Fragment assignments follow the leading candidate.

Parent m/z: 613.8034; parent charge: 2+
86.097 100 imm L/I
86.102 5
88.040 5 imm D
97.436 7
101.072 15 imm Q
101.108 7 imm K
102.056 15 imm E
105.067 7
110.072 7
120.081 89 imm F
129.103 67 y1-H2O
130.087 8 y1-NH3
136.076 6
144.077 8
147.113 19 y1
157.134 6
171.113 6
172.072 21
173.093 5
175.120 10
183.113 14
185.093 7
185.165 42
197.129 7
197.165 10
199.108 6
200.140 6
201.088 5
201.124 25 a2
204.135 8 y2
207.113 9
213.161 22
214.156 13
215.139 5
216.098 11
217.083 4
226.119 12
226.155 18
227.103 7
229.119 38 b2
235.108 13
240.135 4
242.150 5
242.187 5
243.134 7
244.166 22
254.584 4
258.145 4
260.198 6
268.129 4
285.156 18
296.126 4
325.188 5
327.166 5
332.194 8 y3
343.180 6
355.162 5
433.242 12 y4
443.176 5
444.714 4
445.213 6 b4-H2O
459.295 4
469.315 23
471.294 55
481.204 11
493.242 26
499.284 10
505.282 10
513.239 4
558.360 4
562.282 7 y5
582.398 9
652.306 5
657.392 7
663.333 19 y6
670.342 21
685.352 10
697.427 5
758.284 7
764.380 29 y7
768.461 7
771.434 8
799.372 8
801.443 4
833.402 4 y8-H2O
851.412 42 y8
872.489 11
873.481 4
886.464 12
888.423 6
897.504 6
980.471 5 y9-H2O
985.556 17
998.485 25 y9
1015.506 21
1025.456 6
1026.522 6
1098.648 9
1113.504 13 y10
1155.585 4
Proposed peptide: LDFSTTETQGK
Estimated probability: 0.99
Next best: none
Mass error: +7.8 ppm; Intensity explained: 43%; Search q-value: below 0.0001; Species: Mus musculus; Neutral mass: 1225.592 Da
Looks chimeric with: NGLSQPSEEEADIPKPK [z=3] - b2 172.072, y2 244.166, b3 285.156, y4 469.315, y5 582.398, y6 697.427, y7 768.461, y8 897.504, y10 1155.585

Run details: Sampled organism(s): Mus musculus. The digestion used trypsin. For these measurements the instrument was Q Exactive Plus and fragmentation was done by HCD.